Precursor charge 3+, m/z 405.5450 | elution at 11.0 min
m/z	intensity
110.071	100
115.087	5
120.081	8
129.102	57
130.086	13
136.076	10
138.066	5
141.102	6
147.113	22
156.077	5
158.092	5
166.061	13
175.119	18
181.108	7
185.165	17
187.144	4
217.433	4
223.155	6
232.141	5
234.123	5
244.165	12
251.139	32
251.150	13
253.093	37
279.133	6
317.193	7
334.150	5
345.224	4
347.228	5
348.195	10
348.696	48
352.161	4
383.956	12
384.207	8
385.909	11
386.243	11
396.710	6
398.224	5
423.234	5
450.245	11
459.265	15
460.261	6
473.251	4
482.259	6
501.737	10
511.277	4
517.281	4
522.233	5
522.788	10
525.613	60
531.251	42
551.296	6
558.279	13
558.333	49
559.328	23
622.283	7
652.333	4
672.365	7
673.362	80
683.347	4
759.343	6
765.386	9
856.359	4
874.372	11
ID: VLKDHC(cam)DSLK (confidence 99%)
Modified residues: carbamidomethylation on C6
Calculated monoisotopic mass: 1213.6125 Da
Bonds covered: 7 of 9
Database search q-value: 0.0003
Fragment annotation: y1 147.113; y3 347.228; y5 622.283; y6 759.343; y7 874.372; y8^2 501.737; y9^2 558.279; y1-H2O 129.102; y1-NH3 130.086; y7-H2O 856.359; a2 185.165; immonium H 110.071

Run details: The sample was taken from Phaffia rhodozyma. Sample details: strain: CBS 6938; material: cells; time: 12 h culture; extract: K-ε-GG ubiquitin remnant peptide enrichment. For digestion, trypsin was used. Acquisition details: instrument Q Exactive HF-X, fragmentation HCD.